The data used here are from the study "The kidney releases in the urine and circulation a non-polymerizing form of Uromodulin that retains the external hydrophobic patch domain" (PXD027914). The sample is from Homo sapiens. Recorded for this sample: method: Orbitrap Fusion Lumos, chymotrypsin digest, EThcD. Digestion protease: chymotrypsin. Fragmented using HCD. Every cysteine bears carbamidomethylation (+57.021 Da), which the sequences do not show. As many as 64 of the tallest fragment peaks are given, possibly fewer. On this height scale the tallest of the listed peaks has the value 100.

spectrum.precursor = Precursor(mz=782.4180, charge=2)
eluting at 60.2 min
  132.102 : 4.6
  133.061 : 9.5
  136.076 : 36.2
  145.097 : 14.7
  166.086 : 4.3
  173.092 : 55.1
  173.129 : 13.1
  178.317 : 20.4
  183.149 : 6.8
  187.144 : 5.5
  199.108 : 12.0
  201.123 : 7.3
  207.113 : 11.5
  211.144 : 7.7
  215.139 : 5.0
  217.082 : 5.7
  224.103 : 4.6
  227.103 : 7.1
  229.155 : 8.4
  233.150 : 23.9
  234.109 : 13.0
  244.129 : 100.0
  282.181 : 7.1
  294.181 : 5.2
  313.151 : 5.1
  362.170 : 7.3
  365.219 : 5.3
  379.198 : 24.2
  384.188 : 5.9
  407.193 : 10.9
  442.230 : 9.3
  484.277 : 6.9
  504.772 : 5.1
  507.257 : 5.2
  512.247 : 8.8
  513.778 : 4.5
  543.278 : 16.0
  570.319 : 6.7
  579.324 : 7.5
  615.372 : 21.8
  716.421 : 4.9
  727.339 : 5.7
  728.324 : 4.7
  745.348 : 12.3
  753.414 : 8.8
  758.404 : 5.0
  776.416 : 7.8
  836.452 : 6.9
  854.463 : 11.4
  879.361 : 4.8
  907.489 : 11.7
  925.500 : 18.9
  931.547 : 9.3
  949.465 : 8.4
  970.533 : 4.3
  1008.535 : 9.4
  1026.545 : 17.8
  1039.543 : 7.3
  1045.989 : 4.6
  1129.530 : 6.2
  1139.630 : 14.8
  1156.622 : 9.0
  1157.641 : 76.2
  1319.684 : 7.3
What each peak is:
b3+	244.129
y11+	1157.641
b2+	173.092
Imm-Y	136.076
a4+	379.198
y2+	233.150
y6+	615.372
internal PESKT	543.278
y11-H2O+	1139.630
a2+	145.097
internal TP	199.108
b4+	407.193
internal PESK	442.230
y9+	931.547
b9+	949.465
internal PL	211.144
y11++	579.324
internal PE	227.103
internal PLTAT	484.277
internal PL-CO	183.149
y11-H2O++	570.319
internal ES	217.082
y2-H2O+	215.139
y7+	716.421
y1+	132.102
Putative IDs:
* TAAYPESKTPLTATL (firm, 99%)
Error: +1.4 ppm
Bond coverage: 8 of 14
From protein: Immunoglobulin heavy constant alpha 1 (IGHA1, P01876)
Species: Homo sapiens
Residues the ladder does not order: T1-A2, P5-E6, S7-K8, P10-A13